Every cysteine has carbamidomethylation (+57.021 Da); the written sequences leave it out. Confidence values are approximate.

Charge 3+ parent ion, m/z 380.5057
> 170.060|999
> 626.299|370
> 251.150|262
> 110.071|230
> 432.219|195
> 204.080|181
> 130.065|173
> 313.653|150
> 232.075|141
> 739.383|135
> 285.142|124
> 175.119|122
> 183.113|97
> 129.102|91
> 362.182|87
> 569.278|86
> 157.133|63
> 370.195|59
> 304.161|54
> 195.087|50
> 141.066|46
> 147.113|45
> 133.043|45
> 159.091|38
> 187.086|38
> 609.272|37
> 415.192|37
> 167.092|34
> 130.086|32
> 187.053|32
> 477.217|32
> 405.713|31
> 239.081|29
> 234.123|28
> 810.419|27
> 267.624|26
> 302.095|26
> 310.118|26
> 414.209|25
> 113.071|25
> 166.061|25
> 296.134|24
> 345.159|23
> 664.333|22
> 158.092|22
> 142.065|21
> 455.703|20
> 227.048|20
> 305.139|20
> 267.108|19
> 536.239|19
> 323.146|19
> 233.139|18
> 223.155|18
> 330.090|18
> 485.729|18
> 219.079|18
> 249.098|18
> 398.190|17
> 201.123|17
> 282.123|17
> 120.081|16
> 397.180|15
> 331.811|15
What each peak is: none made
Putative peptide: not identified
Measured neutral mass: 1138.495 Da

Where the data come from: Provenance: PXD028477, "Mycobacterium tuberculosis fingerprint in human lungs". The study's record names Homo sapiens and Mycobacterium tuberculosis H37Rv. Experimental condition: material: exhaled breath condensate; extract: total protein, trypsin digest. Digestion of the proteins employed trypsin. Spectra from Q Exactive HF-X.